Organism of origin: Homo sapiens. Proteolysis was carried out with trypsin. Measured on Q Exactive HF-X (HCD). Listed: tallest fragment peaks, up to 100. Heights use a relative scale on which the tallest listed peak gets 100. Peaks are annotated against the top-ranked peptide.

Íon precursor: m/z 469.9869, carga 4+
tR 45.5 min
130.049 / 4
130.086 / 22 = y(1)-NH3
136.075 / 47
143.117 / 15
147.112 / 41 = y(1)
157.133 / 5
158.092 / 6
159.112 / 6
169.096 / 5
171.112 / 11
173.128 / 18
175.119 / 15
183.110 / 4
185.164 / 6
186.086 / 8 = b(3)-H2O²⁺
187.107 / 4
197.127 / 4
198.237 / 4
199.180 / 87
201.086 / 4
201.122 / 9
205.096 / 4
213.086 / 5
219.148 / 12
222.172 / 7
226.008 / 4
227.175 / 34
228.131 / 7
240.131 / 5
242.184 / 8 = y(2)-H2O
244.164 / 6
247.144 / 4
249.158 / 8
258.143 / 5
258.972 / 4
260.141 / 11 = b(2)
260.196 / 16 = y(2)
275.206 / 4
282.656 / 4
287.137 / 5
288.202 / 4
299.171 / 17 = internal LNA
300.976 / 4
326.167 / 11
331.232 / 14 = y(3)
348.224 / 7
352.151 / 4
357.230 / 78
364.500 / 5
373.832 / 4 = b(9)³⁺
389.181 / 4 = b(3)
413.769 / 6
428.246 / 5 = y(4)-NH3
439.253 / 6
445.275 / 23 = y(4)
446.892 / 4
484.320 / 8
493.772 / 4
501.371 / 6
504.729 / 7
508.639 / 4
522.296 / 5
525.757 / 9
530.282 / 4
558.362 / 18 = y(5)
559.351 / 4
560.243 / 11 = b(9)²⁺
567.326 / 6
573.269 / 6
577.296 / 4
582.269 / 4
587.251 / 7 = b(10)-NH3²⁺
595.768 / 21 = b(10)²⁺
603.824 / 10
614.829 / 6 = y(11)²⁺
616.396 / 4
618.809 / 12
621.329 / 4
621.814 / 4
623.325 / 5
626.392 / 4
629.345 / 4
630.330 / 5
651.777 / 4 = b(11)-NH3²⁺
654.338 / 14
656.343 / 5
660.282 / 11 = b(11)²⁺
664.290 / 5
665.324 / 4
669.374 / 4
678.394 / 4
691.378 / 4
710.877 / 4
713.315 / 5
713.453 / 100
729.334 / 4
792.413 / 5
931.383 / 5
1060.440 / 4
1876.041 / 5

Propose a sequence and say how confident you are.
MKEEMDRAQAELNALK - high, 99%
Probable second peptide in the scan: ILPDILKK [z=2] - b(2) 227.175, y(2) 275.206, b(4) 439.253, y(4) 501.371, y(5) 616.396, y(6) 713.453